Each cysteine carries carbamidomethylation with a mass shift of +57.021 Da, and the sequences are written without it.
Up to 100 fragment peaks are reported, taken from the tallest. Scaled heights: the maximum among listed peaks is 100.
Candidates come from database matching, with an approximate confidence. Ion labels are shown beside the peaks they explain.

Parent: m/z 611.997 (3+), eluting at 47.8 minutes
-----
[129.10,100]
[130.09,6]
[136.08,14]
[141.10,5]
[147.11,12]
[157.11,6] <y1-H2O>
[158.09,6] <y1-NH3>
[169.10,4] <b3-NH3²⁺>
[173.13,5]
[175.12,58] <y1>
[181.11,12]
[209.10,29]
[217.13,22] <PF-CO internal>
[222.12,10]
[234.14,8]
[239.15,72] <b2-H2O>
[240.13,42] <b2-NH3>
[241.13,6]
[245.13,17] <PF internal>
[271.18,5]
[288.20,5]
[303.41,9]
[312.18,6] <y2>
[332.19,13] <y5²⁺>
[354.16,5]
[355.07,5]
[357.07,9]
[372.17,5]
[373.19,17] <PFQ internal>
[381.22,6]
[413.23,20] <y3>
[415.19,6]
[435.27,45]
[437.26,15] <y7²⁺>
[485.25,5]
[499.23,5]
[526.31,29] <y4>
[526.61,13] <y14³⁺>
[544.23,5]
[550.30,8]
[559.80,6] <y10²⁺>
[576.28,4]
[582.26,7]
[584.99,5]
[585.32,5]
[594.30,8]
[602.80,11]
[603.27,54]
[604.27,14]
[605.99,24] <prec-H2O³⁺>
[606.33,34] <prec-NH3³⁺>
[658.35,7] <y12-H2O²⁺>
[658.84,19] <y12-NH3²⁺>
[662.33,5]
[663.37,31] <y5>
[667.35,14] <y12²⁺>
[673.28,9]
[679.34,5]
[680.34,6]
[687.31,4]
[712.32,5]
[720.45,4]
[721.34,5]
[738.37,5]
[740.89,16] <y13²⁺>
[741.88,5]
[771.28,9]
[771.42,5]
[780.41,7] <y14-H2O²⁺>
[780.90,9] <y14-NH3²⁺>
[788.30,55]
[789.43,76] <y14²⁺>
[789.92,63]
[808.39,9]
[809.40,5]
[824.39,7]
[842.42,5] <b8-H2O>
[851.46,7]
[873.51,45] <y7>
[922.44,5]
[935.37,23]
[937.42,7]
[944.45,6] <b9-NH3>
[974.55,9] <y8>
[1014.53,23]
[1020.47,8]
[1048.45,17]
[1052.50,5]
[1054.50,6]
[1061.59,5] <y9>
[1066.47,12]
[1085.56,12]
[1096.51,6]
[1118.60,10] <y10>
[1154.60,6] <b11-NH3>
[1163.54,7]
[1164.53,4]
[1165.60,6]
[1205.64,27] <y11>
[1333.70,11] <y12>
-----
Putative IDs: {"QKPFQSGSTPLHLTHR": "99%"}
Modifications: none | Monoisotopic mass: 1832.9646 Da | Protein: WD repeat and HMG-box DNA-binding protein 1 (WDHD1, O75717) | Taxon: Homo sapiens | Observed mass: 1832.969 Da

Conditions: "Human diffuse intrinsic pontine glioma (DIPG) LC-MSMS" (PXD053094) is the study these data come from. Sample species: Homo sapiens. Sample conditions: material: anti-Flag immunoprecipitate from whole-cell lysate; extract: Flag affinity pull-down, SDS-PAGE gel bands. The digesting enzyme was trypsin. Fragmentation by HCD; spectra measured on Q Exactive HF.